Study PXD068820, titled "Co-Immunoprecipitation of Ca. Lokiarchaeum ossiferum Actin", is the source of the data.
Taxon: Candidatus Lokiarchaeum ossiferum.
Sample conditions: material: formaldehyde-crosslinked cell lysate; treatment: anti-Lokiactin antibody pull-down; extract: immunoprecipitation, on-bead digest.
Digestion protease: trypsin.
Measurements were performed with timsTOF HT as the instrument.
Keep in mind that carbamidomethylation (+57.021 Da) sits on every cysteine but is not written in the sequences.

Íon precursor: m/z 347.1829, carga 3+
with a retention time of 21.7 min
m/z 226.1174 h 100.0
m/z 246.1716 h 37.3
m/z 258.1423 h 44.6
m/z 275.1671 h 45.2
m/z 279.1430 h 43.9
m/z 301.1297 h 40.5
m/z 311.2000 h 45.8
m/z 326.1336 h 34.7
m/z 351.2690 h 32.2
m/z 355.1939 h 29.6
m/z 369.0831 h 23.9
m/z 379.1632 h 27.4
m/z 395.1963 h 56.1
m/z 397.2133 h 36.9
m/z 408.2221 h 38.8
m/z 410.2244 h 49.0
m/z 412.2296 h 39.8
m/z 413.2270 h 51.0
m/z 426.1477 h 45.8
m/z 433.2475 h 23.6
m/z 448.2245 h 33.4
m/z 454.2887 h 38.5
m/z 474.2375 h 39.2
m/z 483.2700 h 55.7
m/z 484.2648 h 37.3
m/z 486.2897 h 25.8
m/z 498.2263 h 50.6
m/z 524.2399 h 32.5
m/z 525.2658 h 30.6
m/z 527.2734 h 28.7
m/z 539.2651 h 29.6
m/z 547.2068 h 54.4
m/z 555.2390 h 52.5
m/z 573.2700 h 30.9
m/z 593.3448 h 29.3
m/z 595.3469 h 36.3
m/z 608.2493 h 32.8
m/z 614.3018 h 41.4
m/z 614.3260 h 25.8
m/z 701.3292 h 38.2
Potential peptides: {"PGALSMAHAGK": 0.99}
Modified residues: none
Calculated mass: 1038.5280 Da
Precursor error: -1.1 ppm
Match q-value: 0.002
Protein: peptidylprolyl isomerase (NEF87_002066, A0ABY6HTA6)
Interpreted peaks:
- y3, 275.1671
- y4, 412.2296
- y5, 483.2700
- y6, 614.3018
- y7, 701.3292
- b3, 226.1174
- y3-NH3, 258.1423
- y4-NH3, 395.1963
- b5-H2O, 408.2221
- b6-H2O, 539.2651